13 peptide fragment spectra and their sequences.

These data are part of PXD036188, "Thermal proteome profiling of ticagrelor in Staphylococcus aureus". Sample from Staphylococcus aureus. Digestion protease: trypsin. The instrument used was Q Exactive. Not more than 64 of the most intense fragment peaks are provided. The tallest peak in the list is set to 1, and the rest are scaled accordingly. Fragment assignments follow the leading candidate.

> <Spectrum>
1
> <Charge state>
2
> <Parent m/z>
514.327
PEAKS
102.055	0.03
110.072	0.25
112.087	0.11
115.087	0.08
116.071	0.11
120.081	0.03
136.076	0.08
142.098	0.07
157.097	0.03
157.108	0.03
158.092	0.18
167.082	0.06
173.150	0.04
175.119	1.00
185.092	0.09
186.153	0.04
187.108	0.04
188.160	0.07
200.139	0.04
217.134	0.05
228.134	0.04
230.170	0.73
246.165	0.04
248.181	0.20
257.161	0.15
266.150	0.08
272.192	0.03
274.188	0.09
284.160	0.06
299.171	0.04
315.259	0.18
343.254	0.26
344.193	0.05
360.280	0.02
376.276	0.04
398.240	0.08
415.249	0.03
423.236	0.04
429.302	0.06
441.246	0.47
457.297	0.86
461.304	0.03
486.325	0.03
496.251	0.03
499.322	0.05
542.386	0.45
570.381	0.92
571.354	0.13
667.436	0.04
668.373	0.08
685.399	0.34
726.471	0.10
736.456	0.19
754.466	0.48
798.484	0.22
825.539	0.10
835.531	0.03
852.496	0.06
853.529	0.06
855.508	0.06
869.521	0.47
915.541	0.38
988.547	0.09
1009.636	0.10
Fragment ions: 175.119: y1; 274.188: y2; 571.354: y5; 685.399: y6; 343.254: b1; 457.297: b2; 570.381: b3; 667.436: b4; 754.466: b5; 853.529: b6; 157.108: y1-H2O; 158.092: y1-NH3; 257.161: y2-NH3; 344.193: y3-NH3; 441.246: y4-NH3; 668.373: y6-NH3; 736.456: b5-H2O; 835.531: b6-H2O; 315.259: a1; 429.302: a2; 542.386: a3; 726.471: a5; 825.539: a6; 157.097: PS-CO internal; 167.082: PS-H2O internal; 185.092: PS internal; 187.108: SV internal; 200.139: NI-CO internal; 228.134: NI internal; 266.150: PSV-H2O internal; 284.160: PSV internal; 112.087: R-NH3 immonium; 230.170: intact tag
Top hit: (tmt)-LNIPSVR (secure, 99%)
Mods: a TMT 6/10/11-plex tag on the N-terminus; Theoretical neutral mass: 1026.6389 Da

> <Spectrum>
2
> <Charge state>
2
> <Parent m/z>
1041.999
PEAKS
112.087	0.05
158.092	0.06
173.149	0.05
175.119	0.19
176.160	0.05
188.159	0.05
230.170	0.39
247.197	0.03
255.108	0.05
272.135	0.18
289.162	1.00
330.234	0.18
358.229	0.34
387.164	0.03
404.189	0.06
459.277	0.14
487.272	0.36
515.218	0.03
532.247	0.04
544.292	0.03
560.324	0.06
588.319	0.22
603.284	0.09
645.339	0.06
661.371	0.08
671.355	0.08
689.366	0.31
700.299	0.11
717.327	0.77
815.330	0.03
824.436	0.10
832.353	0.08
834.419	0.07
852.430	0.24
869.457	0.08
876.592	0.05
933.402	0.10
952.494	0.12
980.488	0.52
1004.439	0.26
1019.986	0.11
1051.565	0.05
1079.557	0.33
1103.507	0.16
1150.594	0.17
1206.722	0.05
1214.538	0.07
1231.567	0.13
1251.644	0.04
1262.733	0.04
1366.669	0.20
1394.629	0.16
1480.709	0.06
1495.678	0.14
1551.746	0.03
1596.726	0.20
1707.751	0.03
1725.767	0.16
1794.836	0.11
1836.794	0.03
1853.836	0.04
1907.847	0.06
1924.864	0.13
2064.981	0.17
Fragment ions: 175.119: y1; 289.162: y2; 404.189: y3; 532.247: y4; 603.284: y5; 717.327: y6; 832.353: y7; 933.402: y8; 1004.439: y9; 1103.507: y10; 1231.567: y11; 1394.629: y12; 1495.678: y13; 1596.726: y14; 1725.767: y15; 358.229: b1; 487.272: b2; 588.319: b3; 689.366: b4; 852.430: b5; 980.488: b6; 1079.557: b7; 1150.594: b8; 1251.644: b9; 1366.669: b10; 1480.709: b11; 1551.746: b12; 1794.836: b14; 158.092: y1-NH3; 272.135: y2-NH3; 387.164: y3-NH3; 515.218: y4-NH3; 700.299: y6-NH3; 815.330: y7-NH3; 1214.538: y11-NH3; 1707.751: y15-H2O; 671.355: b4-H2O; 834.419: b5-H2O; 330.234: a1; 459.277: a2; 560.324: a3; 661.371: a4; 824.436: a5; 952.494: a6; 1051.565: a7; 112.087: R-NH3 immonium; 230.170: intact tag
Top hit: (tmt)-QETTYQVATDNAQDNR (secure, 99%)
Mods: a TMT 6/10/11-plex tag on the N-terminus; Theoretical neutral mass: 2081.9817 Da

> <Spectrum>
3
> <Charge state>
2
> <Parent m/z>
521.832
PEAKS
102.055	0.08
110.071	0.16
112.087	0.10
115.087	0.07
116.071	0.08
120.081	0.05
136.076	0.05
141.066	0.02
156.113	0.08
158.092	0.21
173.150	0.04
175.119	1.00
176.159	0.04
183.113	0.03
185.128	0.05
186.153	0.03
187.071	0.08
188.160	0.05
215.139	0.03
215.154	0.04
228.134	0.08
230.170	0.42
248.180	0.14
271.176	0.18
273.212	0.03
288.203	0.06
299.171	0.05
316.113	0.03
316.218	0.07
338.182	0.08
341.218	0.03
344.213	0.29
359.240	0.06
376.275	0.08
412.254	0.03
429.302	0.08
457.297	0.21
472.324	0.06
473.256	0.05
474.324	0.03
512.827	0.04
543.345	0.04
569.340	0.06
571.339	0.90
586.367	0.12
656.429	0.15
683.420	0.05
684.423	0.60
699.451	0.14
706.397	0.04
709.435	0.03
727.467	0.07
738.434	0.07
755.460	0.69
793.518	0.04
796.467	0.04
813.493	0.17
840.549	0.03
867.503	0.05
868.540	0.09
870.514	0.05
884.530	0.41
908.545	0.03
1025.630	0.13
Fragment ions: 175.119: y1; 288.203: y2; 359.240: y3; 472.324: y4; 586.367: y5; 699.451: y6; 344.213: b1; 457.297: b2; 571.339: b3; 684.423: b4; 755.460: b5; 868.540: b6; 158.092: y1-NH3; 271.176: y2-NH3; 569.340: y5-NH3; 738.434: b5-NH3; 316.218: a1; 429.302: a2; 543.345: a3; 656.429: a4; 727.467: a5; 840.549: a6; 512.827: precursor-H2O++; 185.128: LA internal; 228.134: IN internal; 299.171: NLA internal; 341.218: INL internal; 412.254: INLA internal; 112.087: R-NH3 immonium; 230.170: intact tag
Top hit: (tmt)-NINLALR (probable, 95%); (tmt)-NINLAIR (outside chance, 5%)
I/L variants: identical fragment masses.
Mods: a TMT 6/10/11-plex tag on the N-terminus; Theoretical neutral mass: 1041.6498 Da

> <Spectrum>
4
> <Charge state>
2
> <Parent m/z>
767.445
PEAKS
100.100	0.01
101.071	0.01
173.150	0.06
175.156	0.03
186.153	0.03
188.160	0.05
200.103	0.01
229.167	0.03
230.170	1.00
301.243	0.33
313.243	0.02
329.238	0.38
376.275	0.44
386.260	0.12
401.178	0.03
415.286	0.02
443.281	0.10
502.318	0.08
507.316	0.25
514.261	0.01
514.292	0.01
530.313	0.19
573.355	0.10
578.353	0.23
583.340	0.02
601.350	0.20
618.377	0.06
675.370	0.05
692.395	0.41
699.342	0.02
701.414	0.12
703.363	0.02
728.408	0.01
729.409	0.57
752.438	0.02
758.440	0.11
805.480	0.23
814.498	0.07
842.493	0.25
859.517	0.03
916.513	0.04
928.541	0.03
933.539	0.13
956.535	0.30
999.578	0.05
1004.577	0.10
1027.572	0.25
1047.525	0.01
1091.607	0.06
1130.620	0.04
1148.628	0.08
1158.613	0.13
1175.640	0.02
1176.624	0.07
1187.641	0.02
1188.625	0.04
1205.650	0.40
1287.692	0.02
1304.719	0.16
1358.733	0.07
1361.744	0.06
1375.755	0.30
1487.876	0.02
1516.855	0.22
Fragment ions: 376.275: y1; 507.316: y2; 578.353: y3; 692.395: y4; 805.480: y5; 933.539: y6; 1004.577: y7; 1091.607: y8; 1148.628: y9; 1205.650: y10; 329.238: b1; 386.260: b2; 443.281: b3; 530.313: b4; 601.350: b5; 729.409: b6; 842.493: b7; 956.535: b8; 1027.572: b9; 1158.613: b10; 675.370: y4-NH3; 916.513: y6-NH3; 1130.620: y9-H2O; 1187.641: y10-H2O; 1188.625: y10-NH3; 583.340: b5-H2O; 301.243: a1; 415.286: a3; 502.318: a4; 573.355: a5; 701.414: a6; 814.498: a7; 928.541: a8; 999.578: a9; 758.440: precursor-H2O++; 200.103: AQ internal; 101.071: Q immonium; 230.170: intact tag
Top hit: (tmt)-VGGSAQINAMK(tmt) (secure, 99%)
Mods: a TMT 6/10/11-plex tag on the N-terminus and a TMT 6/10/11-plex tag on K11; Theoretical neutral mass: 1532.8750 Da

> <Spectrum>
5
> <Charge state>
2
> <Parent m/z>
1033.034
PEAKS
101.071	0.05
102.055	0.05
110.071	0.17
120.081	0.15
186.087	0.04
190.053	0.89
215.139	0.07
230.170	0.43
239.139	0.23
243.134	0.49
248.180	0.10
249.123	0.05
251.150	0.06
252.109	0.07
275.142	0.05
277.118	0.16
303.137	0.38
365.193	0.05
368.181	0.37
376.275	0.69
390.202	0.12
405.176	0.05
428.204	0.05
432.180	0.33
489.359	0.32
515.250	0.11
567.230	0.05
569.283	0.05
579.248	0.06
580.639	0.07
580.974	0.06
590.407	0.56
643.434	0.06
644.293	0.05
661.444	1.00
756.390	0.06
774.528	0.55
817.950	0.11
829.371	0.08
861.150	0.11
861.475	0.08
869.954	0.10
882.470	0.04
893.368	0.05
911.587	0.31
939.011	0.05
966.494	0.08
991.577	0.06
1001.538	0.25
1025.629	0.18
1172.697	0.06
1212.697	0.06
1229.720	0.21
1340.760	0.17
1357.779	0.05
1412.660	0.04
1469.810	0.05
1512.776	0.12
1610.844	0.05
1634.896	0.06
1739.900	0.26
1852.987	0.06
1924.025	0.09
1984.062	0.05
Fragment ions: 376.275: y1; 489.359: y2; 590.407: y3; 661.444: y4; 774.528: y5; 911.587: y6; 1025.629: y7; 1172.697: y8; 1229.720: y9; 1357.779: y10; 190.053: b1; 303.137: b2; 432.180: b3; 579.248: b4; 893.368: b7; 643.434: y4-H2O; 1212.697: y9-NH3; 1340.760: y10-NH3; 239.139: b2-CH4SO; 368.181: b3-CH4SO; 515.250: b4-CH4SO; 644.293: b5-CH4SO; 829.371: b7-CH4SO; 275.142: a2; 186.087: QG internal; 215.139: TL internal; 243.134: LE internal; 249.123: EF-CO internal; 251.150: HL internal; 252.109: NH internal; 277.118: EF internal; 365.193: NHL internal; 390.202: LEF internal; 405.176: FEQ internal; 101.071: Q immonium; 102.055: E immonium; 110.071: H immonium; 120.081: F immonium; 230.170: intact tag
Top hit: (ac)-M(ox)LEFEQGFNHLATLK(tmt) (secure, 99%)
Mods: acetylation on the N-terminus, oxidation on M1 and a TMT 6/10/11-plex tag on K15; Theoretical neutral mass: 2064.0553 Da

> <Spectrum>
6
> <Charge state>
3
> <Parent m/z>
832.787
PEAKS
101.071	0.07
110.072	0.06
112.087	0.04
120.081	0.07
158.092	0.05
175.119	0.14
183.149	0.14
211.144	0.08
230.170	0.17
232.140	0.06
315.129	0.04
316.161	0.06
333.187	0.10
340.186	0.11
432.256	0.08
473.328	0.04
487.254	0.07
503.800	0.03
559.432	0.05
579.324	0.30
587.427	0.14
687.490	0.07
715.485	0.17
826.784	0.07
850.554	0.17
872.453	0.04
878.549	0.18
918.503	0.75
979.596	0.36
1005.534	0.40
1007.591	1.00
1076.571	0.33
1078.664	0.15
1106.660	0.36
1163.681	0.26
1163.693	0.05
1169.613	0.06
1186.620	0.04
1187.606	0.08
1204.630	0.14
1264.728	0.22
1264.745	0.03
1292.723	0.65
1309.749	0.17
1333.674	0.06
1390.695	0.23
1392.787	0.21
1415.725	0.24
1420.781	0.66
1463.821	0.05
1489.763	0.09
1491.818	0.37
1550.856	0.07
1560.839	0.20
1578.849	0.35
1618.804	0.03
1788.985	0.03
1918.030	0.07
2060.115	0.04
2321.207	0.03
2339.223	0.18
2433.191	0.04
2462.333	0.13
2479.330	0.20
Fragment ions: 175.119: y1; 232.140: y2; 333.187: y3; 432.256: y4; 579.324: y5; 918.503: y8; 1005.534: y9; 1076.571: y10; 1204.630: y11; 1333.674: y12; 1390.695: y13; 1489.763: y14; 1618.804: y15; 587.427: b1; 715.485: b2; 878.549: b3; 1007.591: b4; 1106.660: b5; 1163.681: b6; 1292.723: b7; 1420.781: b8; 1491.818: b9; 1578.849: b10; 1788.985: b12; 1918.030: b13; 158.092: y1-NH3; 316.161: y3-NH3; 1186.620: y11-H2O; 1187.606: y11-NH3; 1560.839: b10-H2O; 559.432: a1; 687.490: a2; 850.554: a3; 979.596: a4; 1078.664: a5; 1264.728: a7; 1392.787: a8; 1463.821: a9; 1550.856: a10; 826.784: precursor-H2O+++; 183.149: PI-CO internal; 211.144: PI internal; 315.129: GEQ internal; 340.186: PIE internal; 487.254: PIEF internal; 101.071: Q immonium; 112.087: R-NH3 immonium; 120.081: F immonium; 230.170: intact tag
Top hit: (tmt)-K(tmt)QYEVGEQASPIEFVTGR (secure, 99%)
Mods: a TMT 6/10/11-plex tag on the N-terminus and a TMT 6/10/11-plex tag on K1; Theoretical neutral mass: 2495.3426 Da

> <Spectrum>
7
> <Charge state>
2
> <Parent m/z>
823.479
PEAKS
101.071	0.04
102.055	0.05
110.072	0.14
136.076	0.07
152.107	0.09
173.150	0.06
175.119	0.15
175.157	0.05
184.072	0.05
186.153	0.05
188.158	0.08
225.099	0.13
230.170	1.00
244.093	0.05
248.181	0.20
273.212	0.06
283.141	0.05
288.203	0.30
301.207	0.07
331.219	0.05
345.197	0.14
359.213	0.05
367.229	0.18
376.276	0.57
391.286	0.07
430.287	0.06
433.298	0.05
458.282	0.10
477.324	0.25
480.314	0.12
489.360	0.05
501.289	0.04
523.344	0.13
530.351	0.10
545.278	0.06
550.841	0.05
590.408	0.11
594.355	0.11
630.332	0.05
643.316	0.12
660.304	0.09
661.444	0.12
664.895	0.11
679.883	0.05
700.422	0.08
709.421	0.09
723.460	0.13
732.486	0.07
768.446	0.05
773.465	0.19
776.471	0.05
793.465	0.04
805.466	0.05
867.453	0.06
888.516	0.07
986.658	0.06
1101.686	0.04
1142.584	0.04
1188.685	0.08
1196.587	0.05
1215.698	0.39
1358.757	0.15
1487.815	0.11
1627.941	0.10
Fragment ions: 175.119: y1; 288.203: y2; 986.658: y6; 1101.686: y7; 359.213: b1; 545.278: b3; 660.304: b4; 1358.757: b8; 679.883: b8++; 331.219: a1; 102.055: E immonium; 230.170: intact tag
Top hit: (tmt)-EADDIIK(tmt)DLR (probable, 90%)
Mods: a TMT 6/10/11-plex tag on the N-terminus and a TMT 6/10/11-plex tag on K7; Theoretical neutral mass: 1644.9452 Da

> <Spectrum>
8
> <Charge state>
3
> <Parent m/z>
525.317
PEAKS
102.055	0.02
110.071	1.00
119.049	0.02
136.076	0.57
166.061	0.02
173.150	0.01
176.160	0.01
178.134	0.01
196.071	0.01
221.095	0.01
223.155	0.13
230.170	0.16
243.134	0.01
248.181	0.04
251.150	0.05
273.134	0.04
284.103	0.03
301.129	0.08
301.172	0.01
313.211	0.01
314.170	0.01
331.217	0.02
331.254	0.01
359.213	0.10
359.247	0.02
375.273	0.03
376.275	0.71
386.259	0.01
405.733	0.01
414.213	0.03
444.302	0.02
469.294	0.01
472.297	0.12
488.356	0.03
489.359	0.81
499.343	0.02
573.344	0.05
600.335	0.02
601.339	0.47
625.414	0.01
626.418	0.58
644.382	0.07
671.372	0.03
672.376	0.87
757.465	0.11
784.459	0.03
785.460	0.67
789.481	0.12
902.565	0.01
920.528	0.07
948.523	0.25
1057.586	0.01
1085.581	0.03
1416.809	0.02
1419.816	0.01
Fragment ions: 376.275: y1; 489.359: y2; 626.418: y3; 789.481: y4; 902.565: y5; 359.213: b1; 472.297: b2; 601.339: b3; 672.376: b4; 785.460: b5; 948.523: b6; 1085.581: b7; 359.247: y1-NH3; 331.217: a1; 444.302: a2; 573.344: a3; 644.382: a4; 757.465: a5; 920.528: a6; 1057.586: a7; 223.155: HI-CO internal; 243.134: LE internal; 251.150: HI internal; 273.134: YH-CO internal; 301.129: YH internal; 314.170: LEA internal; 414.213: LYH internal; 102.055: E immonium; 110.071: H immonium; 136.076: Y immonium; 230.170: intact tag
Top hit: (tmt)-ELEALYHIK(tmt) (secure, 99%)
Mods: a TMT 6/10/11-plex tag on the N-terminus and a TMT 6/10/11-plex tag on K9; Theoretical neutral mass: 1572.9281 Da

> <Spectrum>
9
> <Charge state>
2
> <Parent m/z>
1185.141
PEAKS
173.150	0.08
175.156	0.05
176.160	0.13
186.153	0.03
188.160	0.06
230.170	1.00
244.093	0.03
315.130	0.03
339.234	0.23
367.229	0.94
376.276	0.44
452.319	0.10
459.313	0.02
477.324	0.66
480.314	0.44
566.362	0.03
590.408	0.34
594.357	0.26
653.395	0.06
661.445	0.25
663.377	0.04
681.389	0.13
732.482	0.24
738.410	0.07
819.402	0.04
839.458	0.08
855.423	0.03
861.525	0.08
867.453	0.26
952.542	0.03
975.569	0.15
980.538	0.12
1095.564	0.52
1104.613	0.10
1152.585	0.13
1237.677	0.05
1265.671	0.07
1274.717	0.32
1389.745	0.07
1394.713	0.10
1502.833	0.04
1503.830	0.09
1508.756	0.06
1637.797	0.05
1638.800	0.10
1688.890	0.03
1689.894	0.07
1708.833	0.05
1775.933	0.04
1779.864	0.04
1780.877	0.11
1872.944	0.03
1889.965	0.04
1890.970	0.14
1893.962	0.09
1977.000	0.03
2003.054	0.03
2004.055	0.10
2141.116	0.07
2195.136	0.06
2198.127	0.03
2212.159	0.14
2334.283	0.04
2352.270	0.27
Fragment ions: 376.276: y1; 477.324: y2; 590.408: y3; 661.445: y4; 732.482: y5; 861.525: y6; 975.569: y7; 1104.613: y8; 1274.717: y10; 1389.745: y11; 1502.833: y12; 1688.890: y14; 1775.933: y15; 1889.965: y16; 2003.054: y17; 367.229: b1; 480.314: b2; 594.357: b3; 681.389: b4; 738.410: b5; 867.453: b6; 980.538: b7; 1095.564: b8; 1152.585: b9; 1265.671: b10; 1394.713: b11; 1508.756: b12; 1637.797: b13; 819.402: b13++; 1708.833: b14; 1779.864: b15; 459.313: y2-H2O; 1872.944: y16-NH3; 663.377: b4-H2O; 339.234: a1; 452.319: a2; 566.362: a3; 653.395: a4; 839.458: a6; 952.542: a7; 1237.677: a10; 244.093: EN internal; 315.130: NEA internal; 230.170: intact tag; 1638.800: b13 isotope
Top hit: (tmt)-HINSGELDGLENEAAITK(tmt) (secure, 99%)
Mods: a TMT 6/10/11-plex tag on the N-terminus and a TMT 6/10/11-plex tag on K18; Theoretical neutral mass: 2368.2640 Da

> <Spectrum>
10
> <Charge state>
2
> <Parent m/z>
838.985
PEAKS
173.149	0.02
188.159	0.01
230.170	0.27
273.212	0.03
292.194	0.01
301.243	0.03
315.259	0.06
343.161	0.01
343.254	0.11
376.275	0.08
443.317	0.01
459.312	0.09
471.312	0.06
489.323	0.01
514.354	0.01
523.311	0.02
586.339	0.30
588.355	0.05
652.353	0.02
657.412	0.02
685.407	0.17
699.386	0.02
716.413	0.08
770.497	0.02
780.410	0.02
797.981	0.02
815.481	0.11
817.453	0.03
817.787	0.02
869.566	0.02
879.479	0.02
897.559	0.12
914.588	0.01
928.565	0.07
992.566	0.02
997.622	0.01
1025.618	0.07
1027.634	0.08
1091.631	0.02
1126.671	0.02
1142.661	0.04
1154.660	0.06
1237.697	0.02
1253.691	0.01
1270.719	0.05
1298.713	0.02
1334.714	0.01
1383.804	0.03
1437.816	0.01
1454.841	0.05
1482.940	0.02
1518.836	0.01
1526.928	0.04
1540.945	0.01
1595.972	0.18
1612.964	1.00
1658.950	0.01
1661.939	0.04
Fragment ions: 376.275: y1; 523.311: y2; 652.353: y3; 780.410: y4; 879.479: y5; 992.566: y6; 1091.631: y7; 1334.714: y9; 343.254: b1; 471.312: b2; 586.339: b3; 685.407: b4; 897.559: b6; 1025.618: b7; 1154.660: b8; 459.312: y2-CH4SO; 588.355: y3-CH4SO; 716.413: y4-CH4SO; 815.481: y5-CH4SO; 928.565: y6-CH4SO; 1027.634: y7-CH4SO; 1142.661: y8-CH4SO; 1270.719: y9-CH4SO; 1237.697: b9-CH4SO; 315.259: a1; 443.317: a2; 657.412: a4; 869.566: a6; 997.622: a7; 1126.671: a8; 343.161: QDV internal; 230.170: intact tag
Top hit: (tmt)-LQDVIVQEM(ox)K(tmt) (secure, 99%)
Mods: a TMT 6/10/11-plex tag on the N-terminus, oxidation on M9 and a TMT 6/10/11-plex tag on K10; Theoretical neutral mass: 1675.9584 Da

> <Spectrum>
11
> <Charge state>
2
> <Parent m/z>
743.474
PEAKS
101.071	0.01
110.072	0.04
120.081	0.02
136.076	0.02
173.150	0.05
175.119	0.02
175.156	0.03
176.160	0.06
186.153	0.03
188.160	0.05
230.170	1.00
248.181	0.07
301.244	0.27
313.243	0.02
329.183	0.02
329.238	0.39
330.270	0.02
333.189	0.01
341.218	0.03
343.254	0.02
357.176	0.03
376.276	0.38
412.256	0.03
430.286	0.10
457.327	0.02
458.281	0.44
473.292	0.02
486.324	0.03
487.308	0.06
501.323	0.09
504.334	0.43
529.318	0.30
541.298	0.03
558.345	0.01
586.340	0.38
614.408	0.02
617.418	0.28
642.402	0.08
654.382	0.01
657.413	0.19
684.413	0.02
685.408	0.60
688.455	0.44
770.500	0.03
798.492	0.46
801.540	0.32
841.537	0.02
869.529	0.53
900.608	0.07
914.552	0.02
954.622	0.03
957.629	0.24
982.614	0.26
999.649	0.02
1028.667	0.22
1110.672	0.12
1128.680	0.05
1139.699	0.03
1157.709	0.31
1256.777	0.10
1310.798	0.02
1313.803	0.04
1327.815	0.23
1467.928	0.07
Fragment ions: 376.276: y1; 504.334: y2; 617.418: y3; 688.455: y4; 801.540: y5; 900.608: y6; 957.629: y7; 1028.667: y8; 1157.709: y9; 329.238: b1; 458.281: b2; 529.318: b3; 586.340: b4; 685.408: b5; 798.492: b6; 869.529: b7; 982.614: b8; 1110.672: b9; 486.324: y2-H2O; 487.308: y2-NH3; 1139.699: y9-H2O; 301.244: a1; 430.286: a2; 501.323: a3; 558.345: a4; 657.413: a5; 770.500: a6; 841.537: a7; 954.622: a8; 341.218: AGVI internal; 357.176: EAGV internal; 101.071: Q immonium; 230.170: intact tag
Top hit: (tmt)-VEAGVIAIQK(tmt) (secure, 99%)
Mods: a TMT 6/10/11-plex tag on the N-terminus and a TMT 6/10/11-plex tag on K10; Theoretical neutral mass: 1484.9332 Da

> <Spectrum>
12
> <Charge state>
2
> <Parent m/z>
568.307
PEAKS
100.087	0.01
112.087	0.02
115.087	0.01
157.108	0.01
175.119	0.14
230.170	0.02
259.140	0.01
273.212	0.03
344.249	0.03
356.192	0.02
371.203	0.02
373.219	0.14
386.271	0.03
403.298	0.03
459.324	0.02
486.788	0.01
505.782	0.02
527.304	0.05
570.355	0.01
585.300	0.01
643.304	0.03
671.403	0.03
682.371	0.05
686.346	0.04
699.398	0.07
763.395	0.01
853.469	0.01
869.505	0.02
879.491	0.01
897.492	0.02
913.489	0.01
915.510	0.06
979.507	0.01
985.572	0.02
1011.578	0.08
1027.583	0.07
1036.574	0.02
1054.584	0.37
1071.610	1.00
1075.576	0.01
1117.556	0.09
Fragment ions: 175.119: y1; 373.219: y3; 386.271: b1; 763.395: b4; 157.108: y1-H2O; 259.140: y2-NH3; 356.192: y3-NH3; 585.300: y5-CH4SO; 686.346: y6-CH4SO; 570.355: b3-CH4SO; 699.398: b4-CH4SO; 459.324: a2; 112.087: R-NH3 immonium; 230.170: intact tag
Top hit: (tmt)-RTM(ox)EPTR (probable, 90%)
Mods: a TMT 6/10/11-plex tag on the N-terminus and oxidation on M3; Theoretical neutral mass: 1134.6018 Da

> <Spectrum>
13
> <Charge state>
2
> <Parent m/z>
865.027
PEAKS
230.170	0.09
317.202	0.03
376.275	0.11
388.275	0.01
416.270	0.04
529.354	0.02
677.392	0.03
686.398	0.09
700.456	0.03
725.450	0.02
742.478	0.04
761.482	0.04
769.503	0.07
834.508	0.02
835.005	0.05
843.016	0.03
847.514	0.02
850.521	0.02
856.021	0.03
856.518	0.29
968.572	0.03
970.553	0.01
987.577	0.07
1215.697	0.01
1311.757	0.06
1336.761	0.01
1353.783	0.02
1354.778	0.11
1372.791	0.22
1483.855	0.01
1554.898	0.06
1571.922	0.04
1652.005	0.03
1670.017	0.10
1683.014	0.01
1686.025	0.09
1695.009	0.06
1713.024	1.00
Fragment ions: 376.275: y1; 761.482: y4; 987.577: y6; 317.202: b1; 416.270: b2; 529.354: b3; 742.478: b5; 968.572: b7; 1353.783: b10; 677.392: b10++; 970.553: y6-NH3; 725.450: b5-NH3; 1336.761: b10-NH3; 388.275: a2; 856.021: precursor-H2O++; 856.518: precursor-NH3++; 230.170: intact tag
Top hit: (tmt)-SVIGRPETQRK(tmt) (secure, 99%)
Mods: a TMT 6/10/11-plex tag on the N-terminus and a TMT 6/10/11-plex tag on K11; Theoretical neutral mass: 1728.0412 Da